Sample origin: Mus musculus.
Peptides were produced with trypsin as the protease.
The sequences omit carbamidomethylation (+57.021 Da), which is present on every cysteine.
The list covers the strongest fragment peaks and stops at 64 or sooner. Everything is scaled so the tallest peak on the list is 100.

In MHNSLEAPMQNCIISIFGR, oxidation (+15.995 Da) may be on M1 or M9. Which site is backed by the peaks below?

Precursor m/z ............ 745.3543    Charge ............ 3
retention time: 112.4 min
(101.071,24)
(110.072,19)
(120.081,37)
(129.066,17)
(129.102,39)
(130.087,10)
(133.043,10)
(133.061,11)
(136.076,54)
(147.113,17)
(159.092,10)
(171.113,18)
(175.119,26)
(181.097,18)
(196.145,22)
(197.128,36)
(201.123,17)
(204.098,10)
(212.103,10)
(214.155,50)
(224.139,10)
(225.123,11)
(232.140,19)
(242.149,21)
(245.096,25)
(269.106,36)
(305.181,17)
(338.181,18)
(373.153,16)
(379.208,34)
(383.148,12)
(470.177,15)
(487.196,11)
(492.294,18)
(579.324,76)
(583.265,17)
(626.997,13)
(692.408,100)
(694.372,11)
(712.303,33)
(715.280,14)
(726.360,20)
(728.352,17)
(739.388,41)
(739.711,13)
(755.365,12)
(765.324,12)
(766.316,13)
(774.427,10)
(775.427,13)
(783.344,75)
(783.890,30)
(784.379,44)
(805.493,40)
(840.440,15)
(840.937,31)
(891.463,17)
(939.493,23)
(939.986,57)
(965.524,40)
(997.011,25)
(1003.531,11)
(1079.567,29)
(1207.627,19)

The evidence from b2 at 269.106, b6 at 712.303 and b7 at 783.344 fits M9 and not M1. The modification is on M9: MHNSLEAPM[Oxidation]QNCIISIFGR.

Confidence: 0.99
Fragment assignments:
ion	m/z
Imm-Q	101.071
Imm-H	110.072
Imm-F	120.081
Imm-C(cam)	133.043
y1	175.119
internal-SL	201.123
y2	232.140
internal-PM[Oxidation]	245.096
b2	269.106
internal-PM[Oxidation]Q	373.153
y3	379.208
b3	383.148
b4	470.177
internal-PM[Oxidation]QN	487.196
y4	492.294
y5	579.324
b5	583.265
y6	692.408
b6	712.303
b12²⁺	715.280
y12²⁺	726.360
b7-NH3	766.316
b7	783.344
y7	805.493
y8	965.524
y9	1079.567
y10	1207.627